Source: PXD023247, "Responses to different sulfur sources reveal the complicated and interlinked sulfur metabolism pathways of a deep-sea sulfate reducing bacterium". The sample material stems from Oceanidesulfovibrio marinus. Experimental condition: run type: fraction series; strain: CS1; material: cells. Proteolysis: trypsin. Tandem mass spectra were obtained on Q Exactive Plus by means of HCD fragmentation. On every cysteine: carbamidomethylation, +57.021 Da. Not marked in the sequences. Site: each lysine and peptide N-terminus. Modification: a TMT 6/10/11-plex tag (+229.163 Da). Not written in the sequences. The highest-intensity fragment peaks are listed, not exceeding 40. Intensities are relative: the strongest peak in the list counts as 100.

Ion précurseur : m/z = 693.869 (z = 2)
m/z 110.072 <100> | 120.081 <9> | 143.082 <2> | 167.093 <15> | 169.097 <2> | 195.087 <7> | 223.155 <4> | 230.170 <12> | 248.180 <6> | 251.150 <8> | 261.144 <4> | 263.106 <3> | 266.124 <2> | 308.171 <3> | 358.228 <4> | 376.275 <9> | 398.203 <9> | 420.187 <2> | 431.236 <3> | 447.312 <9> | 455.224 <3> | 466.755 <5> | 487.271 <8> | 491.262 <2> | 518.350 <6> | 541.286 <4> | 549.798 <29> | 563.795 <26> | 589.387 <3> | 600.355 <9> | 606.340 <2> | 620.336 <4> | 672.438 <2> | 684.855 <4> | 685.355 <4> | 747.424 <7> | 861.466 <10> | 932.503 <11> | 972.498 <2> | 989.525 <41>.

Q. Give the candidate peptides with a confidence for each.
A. QELFNAGHLE - very strong, 99%

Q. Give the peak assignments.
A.
  110.072 Imm-H
  120.081 Imm-F
  167.093 int. GH-CO
  195.087 int. GH
  223.155 int. HL-CO
  230.170 cleaved tag
  251.150 int. HL
  261.144 y2
  266.124 int. AGH
  308.171 int. GHL
  358.228 b1
  398.203 y3
  455.224 y4
  487.271 b2
  563.795 b8++
  600.355 b3
  620.336 b9++
  684.855 parent-H2O++
  685.355 parent-NH3++
  747.424 b4
  861.466 b5
  932.503 b6
  972.498 b7-NH3
  989.525 b7

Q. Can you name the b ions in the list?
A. b1, b2, b3, b4, b5, b6, b7, b8 and b9.